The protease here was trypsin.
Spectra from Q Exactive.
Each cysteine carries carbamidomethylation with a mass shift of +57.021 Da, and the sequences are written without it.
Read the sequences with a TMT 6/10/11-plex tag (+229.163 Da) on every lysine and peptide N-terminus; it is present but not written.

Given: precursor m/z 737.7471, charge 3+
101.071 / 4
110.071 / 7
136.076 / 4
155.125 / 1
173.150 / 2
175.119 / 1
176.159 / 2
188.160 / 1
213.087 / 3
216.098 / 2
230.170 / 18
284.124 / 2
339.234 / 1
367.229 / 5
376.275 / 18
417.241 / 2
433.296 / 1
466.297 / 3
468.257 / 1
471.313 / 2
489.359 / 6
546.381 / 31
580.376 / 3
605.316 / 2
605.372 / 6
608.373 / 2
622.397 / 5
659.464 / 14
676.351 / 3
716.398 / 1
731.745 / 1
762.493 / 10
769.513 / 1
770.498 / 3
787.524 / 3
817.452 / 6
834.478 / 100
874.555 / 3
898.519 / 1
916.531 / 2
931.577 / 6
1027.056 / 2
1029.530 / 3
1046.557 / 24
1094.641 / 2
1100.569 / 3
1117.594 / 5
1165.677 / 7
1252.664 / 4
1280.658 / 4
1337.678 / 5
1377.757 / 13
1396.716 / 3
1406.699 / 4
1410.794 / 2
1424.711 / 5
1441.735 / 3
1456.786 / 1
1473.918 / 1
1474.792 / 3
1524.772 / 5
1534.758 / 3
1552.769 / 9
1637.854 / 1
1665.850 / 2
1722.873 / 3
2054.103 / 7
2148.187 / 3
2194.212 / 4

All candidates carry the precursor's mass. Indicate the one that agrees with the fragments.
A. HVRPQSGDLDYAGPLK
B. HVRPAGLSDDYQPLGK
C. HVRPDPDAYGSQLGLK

It's C: HVRPDPDAYGSQLGLK. b and y ions that find a matching peak: 6 for A, 7 for B and 22 for C.

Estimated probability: 99%
Matched peaks: imm Q = 101.071; imm H = 110.071; imm Y = 136.076; internal-PD = 213.087; internal-SQ = 216.098; intact tag = 230.170; internal-PDA = 284.124; a1 = 339.234; b1 = 367.229; y1 = 376.275; b2 = 466.297; internal-VRPD = 468.257; y2 = 489.359; y3 = 546.381; b3-NH3 = 605.372; b3 = 622.397; y4 = 659.464; precursor-H2O^3 = 731.745; y5-NH3 = 770.498; y5 = 787.524; b5-NH3 = 817.452; b5 = 834.478; y6 = 874.555; y7 = 931.577; b7-NH3 = 1029.530; b7 = 1046.557; y8 = 1094.641; b8-NH3 = 1100.569; b8 = 1117.594; y9 = 1165.677; a9 = 1252.664; b9 = 1280.658; b10 = 1337.678; y11 = 1377.757; a11 = 1396.716; b11-H2O = 1406.699; b11 = 1424.711; a12 = 1524.772; b12-H2O = 1534.758; b12 = 1552.769; a13 = 1637.854; b13 = 1665.850; b14 = 1722.873